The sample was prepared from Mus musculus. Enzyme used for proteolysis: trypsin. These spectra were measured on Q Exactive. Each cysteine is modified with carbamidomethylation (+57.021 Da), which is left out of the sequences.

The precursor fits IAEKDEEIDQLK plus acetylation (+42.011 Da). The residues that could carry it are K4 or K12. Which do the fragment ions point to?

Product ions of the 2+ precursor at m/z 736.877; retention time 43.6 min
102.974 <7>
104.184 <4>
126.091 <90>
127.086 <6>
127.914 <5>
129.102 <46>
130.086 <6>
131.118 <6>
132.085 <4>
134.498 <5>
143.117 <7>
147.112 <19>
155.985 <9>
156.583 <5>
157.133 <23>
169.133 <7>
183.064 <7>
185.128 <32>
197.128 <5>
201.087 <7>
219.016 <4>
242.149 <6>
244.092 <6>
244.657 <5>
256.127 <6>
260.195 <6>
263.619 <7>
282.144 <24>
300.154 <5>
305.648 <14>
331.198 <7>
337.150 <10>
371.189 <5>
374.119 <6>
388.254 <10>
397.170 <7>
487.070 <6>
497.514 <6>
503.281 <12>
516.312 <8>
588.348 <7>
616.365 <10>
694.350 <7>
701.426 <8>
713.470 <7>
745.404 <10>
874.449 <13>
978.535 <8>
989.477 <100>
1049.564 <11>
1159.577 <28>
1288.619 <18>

Answer: K4 (IAEK(+42.01)DEEIDQLK). Supporting ion data: y1 at 147.112, y7 at 874.449 and y8 at 989.477. Fit: K4, not K12.

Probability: 99%
Ions assigned: [(989.477, "y8"), (126.091, "K(ac)-NH3 immonium"), (129.102, "y1-H2O"), (185.128, "b2"), (1159.577, "y9"), (282.144, "int EK(+42.01)-H2O"), (157.133, "a2"), (147.112, "y1"), (1288.619, "y10"), (874.449, "y7"), (503.281, "y4"), (745.404, "y6"), (388.254, "y3"), (616.365, "y5"), (201.087, "int AE"), (143.117, "K(ac) immonium"), (244.092, "int DQ"), (260.195, "y2"), (242.149, "int QL"), (130.086, "y1-NH3"), (374.119, "int DEE"), (371.189, "int AEK(+42.01)"), (300.154, "int EK(+42.01)")]